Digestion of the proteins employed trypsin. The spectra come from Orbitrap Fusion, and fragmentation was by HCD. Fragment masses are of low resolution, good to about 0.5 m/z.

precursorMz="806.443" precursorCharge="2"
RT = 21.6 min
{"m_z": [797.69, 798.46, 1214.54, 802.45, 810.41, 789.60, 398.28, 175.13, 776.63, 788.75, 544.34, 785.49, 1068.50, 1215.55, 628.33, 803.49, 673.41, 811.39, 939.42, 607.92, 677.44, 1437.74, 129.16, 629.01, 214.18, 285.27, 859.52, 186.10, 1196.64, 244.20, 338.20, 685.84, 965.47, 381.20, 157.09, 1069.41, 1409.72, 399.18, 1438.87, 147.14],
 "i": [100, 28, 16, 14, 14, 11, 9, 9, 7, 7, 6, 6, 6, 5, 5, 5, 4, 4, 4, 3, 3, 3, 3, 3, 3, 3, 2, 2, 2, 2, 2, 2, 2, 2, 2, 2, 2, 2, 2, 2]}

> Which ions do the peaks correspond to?
- y1, 175.13
- y5, 544.34
- y6, 673.41
- y7, 802.45
- y11, 1214.54
- y11^2, 607.92
- y12^2, 685.84
- b3, 398.28
- b7, 810.41
- b8, 939.42
- b9, 1068.50
- b13, 1437.74
- y1-H2O, 157.09
- y7-NH3, 785.49
- b3-NH3, 381.20
- b6-H2O, 677.44
- a2, 214.18
- a13, 1409.72
- precursor-H2O^2, 797.69
- y7+i, 803.49
- b7+i, 811.39
- b9+i, 1069.41
- y11+i, 1215.55
- b13+i, 1438.87

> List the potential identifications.
QIRPLSDEEKAGLR [very high]

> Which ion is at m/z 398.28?
The ion b3 accounts for m/z 398.28: the first 3 residues (QIR), charge 1+.

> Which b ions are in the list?
b3, b7, b8, b9 and b13.

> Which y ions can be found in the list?
y1, y5, y6, y7, y11 and y12.